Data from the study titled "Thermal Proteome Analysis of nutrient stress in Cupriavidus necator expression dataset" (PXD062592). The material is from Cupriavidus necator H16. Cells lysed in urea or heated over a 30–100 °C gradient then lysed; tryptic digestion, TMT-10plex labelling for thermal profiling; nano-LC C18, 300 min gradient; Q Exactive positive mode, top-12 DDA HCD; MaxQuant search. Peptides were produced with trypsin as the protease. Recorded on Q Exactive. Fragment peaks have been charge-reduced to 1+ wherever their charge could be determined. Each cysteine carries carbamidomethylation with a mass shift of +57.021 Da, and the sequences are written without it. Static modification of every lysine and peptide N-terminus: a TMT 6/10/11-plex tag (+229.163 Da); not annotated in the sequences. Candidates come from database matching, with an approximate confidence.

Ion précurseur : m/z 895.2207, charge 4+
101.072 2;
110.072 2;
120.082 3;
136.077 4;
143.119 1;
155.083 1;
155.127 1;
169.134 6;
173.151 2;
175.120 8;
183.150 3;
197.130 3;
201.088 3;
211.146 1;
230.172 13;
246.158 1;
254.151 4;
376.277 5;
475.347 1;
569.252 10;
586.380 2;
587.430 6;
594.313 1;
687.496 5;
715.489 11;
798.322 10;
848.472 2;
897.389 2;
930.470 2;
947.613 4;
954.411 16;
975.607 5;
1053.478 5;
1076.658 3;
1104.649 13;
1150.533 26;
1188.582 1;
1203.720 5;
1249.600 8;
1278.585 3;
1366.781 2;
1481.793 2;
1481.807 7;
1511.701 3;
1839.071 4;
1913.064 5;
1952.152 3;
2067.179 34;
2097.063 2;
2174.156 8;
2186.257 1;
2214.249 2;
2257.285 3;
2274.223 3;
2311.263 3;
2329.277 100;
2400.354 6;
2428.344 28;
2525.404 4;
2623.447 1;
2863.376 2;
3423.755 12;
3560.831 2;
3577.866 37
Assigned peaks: 175.120 -> y1 +R, 246.158 -> y2 +A, 569.252 -> y4 +CY, 798.322 -> y7 +GGD, 897.389 -> y8 +V, 954.411 -> y9 +G, 1053.478 -> y10 +V, 1150.533 -> y11 +P, 1249.600 -> y12 +V, 1511.701 -> y14 +FD, 2097.063 -> y17 +KLD, 2863.376 -> y23, 587.430 -> b1 +K, 715.489 -> b2 +Q, 975.607 -> b4 +PY, 1104.649 -> b5 +E, 1203.720 -> b6 +V, 1366.781 -> b7 +Y, 1481.807 -> b8 +D, 1839.071 -> b9 +K, 1952.152 -> b10 +L, 2067.179 -> b11 +D, 2214.249 -> b12 +F, 2329.277 -> b13 +D, 2428.344 -> b14 +V, 2525.404 -> b15 +P, 2311.263 -> b13-H2O, 687.496 -> a2, 947.613 -> a4, 1076.658 -> a5, 2186.257 -> a12, 2400.354 -> a14, 3577.866 -> precursor, 169.134 -> int VP-CO, 197.130 -> int VP, 254.151 -> int PVG, 586.380 -> int DKL, 101.072 -> imm Q, 120.082 -> imm F, 136.077 -> imm Y, 230.172 -> tag ion
Top candidate: KQPYEVYDKLDFDVPVGVGGDCYAR (99%)
Mods: only the fixed ones | Calculated mass: 3576.8531 Da | Cleavages seen: 20 of 24 | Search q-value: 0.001 | From protein: NADH-quinone oxidoreductase subunit D (nuoD, Q0KCS7) | Location: 257-281 | Taxon: Cupriavidus necator | Neutral mass: 3576.854 Da